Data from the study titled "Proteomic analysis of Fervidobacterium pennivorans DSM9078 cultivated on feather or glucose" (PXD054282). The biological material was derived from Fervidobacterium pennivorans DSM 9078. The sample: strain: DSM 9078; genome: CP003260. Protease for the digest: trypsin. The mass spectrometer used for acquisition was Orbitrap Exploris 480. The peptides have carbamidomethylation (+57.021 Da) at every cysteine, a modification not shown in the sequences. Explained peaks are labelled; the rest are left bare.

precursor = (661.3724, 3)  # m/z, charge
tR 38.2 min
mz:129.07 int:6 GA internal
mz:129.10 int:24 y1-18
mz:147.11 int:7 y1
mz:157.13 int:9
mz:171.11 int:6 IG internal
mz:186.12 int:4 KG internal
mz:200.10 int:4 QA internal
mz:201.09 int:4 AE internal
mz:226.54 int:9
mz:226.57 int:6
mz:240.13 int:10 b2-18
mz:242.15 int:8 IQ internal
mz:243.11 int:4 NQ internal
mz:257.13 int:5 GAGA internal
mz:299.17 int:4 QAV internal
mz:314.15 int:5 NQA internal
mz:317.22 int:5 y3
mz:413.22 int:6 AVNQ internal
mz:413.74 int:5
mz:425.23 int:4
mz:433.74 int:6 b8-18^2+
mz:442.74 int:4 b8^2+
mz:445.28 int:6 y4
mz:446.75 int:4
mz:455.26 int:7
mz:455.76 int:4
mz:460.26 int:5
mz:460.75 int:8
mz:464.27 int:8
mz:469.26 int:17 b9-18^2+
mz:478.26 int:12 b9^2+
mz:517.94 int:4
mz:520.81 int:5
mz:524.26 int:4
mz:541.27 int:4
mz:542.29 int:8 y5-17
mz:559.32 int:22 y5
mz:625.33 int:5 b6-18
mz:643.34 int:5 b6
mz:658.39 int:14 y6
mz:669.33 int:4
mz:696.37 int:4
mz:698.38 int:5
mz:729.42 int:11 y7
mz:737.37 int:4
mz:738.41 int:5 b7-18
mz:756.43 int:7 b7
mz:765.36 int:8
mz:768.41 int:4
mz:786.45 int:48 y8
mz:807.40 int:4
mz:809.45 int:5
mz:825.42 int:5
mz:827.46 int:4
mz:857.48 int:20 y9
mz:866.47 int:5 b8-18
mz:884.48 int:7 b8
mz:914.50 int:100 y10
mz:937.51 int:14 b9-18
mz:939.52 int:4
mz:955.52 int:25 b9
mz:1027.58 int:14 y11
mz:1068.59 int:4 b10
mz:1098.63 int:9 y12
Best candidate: EKGKAEIQAIGAGAVNQAVK [almost certain, 99%]
Molecular formula: C85H148N26O28
Theoretical neutral mass: 1981.0956 Da
Precursor error: -0.1 ppm
Intensity explained: 77%
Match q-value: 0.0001
Source protein: Stage V sporulation protein S (Ferpe_1257, H9UCU4)
Protein positions: 25-44
Residues whose order the peaks leave open: E1-E6, A18-V19